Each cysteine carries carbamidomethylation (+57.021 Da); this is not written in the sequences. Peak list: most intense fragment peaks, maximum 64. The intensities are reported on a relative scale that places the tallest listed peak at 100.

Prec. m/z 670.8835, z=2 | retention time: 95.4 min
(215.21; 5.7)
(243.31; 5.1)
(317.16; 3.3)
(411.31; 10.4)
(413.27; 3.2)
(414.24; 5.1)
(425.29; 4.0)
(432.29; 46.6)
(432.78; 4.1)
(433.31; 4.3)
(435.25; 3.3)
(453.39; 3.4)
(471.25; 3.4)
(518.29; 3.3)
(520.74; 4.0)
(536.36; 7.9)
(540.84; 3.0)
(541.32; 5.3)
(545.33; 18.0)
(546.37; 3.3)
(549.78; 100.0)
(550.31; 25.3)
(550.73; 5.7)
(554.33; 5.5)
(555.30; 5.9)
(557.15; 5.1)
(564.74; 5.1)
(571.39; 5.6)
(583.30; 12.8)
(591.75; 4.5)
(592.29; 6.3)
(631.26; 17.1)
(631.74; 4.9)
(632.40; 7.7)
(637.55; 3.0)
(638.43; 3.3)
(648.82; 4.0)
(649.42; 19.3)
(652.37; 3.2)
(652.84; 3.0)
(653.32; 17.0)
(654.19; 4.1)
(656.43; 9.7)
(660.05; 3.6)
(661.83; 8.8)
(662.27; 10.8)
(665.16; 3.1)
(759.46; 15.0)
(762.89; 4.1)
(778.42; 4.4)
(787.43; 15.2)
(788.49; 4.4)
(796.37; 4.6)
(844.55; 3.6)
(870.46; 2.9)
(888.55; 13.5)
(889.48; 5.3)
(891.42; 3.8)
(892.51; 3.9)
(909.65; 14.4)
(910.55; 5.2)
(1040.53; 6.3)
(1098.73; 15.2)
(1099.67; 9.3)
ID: ELPLTIELPTSK, 0.90
Molecular formula: C61H105N13O20; Precursor mass error: -5.5 ppm; Explained intensity: 58%; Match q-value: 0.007; Protein: Letm1 RBD domain-containing protein (AB1Y20_005196, A0AB34J563); Location: 224-235; Taxon: Prymnesium parvum; Stretches of unproven order: E1-L2, P3-L4, I6-E7, P9-K12
Peak identities: y(10)++ (549.78), y(4) (432.29), b(6)-H2O (649.42), y(5) (545.33), y(10) (1098.73), y(7) (787.43), b(8) (909.65), y(8) (888.55), y(6)-H2O (656.43), y(10) 13C (1099.67), prec-H2O++ (661.83), b(5)-H2O (536.36), a(2) (215.21), b(5) (554.33), y(8) 13C (889.48), b(8) 13C (910.55), y(4)-H2O (414.24), b(2) (243.31), y(7) 13C (788.49), b(7)-H2O (778.42), a(4) (425.29), b(4) (453.39), y(5) 13C (546.37), y(3)-H2O (317.16), b(4)-H2O (435.25), y(8)-H2O (870.46)

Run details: Source species: Prymnesium parvum. Experimental condition: strain: 12B1; material: lyophilized cell pellet; extract: tryptic peptides (urea/SDS lysate). The digesting enzyme was trypsin. How were the spectra acquired? On Orbitrap Fusion, using CID. Expect fragment mass errors of up to 0.5 m/z.